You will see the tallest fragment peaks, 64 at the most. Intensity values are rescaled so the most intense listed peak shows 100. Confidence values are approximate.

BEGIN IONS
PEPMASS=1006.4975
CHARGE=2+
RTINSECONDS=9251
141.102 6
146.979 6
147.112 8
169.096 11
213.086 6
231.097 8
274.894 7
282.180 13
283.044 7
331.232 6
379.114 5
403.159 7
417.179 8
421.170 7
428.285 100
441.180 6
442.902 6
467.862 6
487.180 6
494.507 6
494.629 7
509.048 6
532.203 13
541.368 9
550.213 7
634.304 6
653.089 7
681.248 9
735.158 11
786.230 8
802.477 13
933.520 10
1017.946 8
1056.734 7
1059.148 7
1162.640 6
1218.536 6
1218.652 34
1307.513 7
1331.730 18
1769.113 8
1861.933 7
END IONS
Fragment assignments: y1+ at 147.112; y3+ at 331.232; y4+ at 428.285; y5+ at 541.368; y7+ at 802.477; y8+ at 933.520; y11+ at 1218.652; y12+ at 1331.730; b4+ at 421.170; b5+ at 550.213; b6+ at 681.248; b4-H2O+ at 403.159; b5-H2O+ at 532.203; PA-CO internal at 141.102; PA internal at 169.096; TE-H2O internal at 213.086; TE internal at 231.097; IPA internal at 282.180; MLGD internal at 417.179
Peptide call: DGFTEMLGDLMFNIPAIK
Match confidence: very high
Also possible: none in contention
Modifications: none
Calculated monoisotopic mass: 2010.9795 Da
Error: +0.5 ppm
Explained intensity: 66%
Bond coverage: 10 of 17
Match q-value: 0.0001
Neutral mass: 2010.980 Da
Stretches of unproven order: D1-T4, G8-L10, F12-N13, A16-I17

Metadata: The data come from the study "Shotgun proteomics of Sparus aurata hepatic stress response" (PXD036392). Species of origin: Sparus aurata. The protease here was trypsin. Instrument for these spectra: Q Exactive.